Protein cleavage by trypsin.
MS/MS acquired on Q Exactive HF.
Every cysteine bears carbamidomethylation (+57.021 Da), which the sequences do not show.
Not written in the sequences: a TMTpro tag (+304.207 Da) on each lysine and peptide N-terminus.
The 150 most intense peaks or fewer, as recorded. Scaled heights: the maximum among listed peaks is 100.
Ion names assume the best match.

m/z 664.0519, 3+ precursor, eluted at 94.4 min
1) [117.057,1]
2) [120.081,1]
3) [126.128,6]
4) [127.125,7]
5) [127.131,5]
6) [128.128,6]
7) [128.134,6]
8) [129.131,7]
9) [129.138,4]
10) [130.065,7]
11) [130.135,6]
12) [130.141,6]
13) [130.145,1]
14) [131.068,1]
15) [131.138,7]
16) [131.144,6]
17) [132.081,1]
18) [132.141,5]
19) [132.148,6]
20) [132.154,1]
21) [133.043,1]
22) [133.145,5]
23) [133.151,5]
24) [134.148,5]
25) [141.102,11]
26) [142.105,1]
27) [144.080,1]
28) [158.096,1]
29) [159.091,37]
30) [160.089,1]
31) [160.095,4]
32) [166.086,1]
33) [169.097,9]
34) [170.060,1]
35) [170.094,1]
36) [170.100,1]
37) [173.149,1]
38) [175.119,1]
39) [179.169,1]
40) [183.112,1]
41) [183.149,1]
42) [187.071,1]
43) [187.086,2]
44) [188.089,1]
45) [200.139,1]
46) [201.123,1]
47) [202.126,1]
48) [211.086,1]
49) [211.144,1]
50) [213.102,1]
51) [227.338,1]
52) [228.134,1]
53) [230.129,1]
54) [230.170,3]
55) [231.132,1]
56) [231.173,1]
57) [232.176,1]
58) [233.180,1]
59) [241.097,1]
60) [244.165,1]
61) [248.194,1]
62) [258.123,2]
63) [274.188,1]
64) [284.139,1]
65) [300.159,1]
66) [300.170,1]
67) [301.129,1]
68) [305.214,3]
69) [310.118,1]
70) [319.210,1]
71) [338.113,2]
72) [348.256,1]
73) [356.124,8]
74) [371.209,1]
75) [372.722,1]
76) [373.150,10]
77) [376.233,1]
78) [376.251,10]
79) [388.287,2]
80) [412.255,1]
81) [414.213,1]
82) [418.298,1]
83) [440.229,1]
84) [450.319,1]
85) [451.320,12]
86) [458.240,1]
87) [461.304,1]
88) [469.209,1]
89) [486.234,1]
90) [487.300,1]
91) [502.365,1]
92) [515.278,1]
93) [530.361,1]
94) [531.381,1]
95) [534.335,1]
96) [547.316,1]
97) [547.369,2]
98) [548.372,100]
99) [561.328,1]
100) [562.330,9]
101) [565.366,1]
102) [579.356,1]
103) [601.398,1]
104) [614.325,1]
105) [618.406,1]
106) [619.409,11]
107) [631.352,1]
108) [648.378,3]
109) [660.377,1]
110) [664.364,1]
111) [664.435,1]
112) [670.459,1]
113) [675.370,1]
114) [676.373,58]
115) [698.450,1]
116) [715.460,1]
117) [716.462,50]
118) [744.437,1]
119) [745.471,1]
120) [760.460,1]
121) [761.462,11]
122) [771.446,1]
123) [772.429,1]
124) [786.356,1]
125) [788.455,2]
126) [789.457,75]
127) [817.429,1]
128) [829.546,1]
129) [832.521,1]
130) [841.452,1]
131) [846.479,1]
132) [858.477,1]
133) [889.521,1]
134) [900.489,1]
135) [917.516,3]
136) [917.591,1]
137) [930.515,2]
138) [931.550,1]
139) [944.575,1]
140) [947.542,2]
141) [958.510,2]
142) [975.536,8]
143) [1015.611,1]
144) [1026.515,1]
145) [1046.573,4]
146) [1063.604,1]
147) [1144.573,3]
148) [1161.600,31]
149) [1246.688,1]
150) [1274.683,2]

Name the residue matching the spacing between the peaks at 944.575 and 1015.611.
The gap comes to 71.036. The residue that fits is alanine (A), residue mass 71.037.

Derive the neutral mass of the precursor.
1989.134 Da, where the mass equals 3 times (m/z − 1.00728).

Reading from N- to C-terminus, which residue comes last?
It is lysine (K).

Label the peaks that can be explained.
y1 +K	451.320
y2 +P	548.372
y3 +A	619.409
y4 +P	716.462
y5 +I	829.546
y6 +D	944.575
y7 +A	1015.611
b1 +A	376.251
b2 +W	562.330
b3 +N	676.373
b4 +I	789.457
b5 +W	975.536
b6 +A	1046.573
b7 +D	1161.600
b8 +I	1274.683
y2-H2O	530.361
y3-H2O	601.398
y4-H2O	698.450
b4-H2O	771.446
b4-NH3	772.429
b5-NH3	958.510
b7-NH3	1144.573
a1	348.256
a2	534.335
a3	648.378
a4	761.462
a5	947.542
a8	1246.688
int(PA-CO)	141.102
int(PA)	169.097
int(IP-CO)	183.149
int(AD)	187.071
int(NI-CO)	200.139
int(IP)	211.144
int(NI)	228.134
int(WA-CO)	230.129
int(WA)	258.123
int(IW)	300.170
int(WN)	301.129
int(IWA)	371.209
int(WAD)	373.150
int(WNI)	414.213
int(IWAD)	486.234
W immonium	159.091
whole tag	305.214
reporter	126.128
reporter	127.125
reporter	127.131
reporter	128.128
reporter	128.134
reporter	129.131
reporter	129.138
reporter	130.135
reporter	130.141
reporter	130.145
reporter	131.138
reporter	131.144
reporter	132.141
reporter	132.148
reporter	132.154
reporter	133.145
reporter	133.151
reporter	134.148
int(PA-CO) 13C	142.105
W immonium 13C	160.095
int(PA) 13C	170.100
int(WA-CO) 13C	231.132

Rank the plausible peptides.
AWNIWADIPAPK 99%

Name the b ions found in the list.
b1, b2, b3, b4, b5, b6, b7 and b8.

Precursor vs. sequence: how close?
The error is +0.3 ppm, given a calculated m/z of 664.0517.

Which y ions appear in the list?
y1, y2, y3, y4, y5, y6 and y7.

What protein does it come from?
Alpha-aminoadipic semialdehyde dehydrogenase (Aldh7a1, Q64057), residues 98 to 109.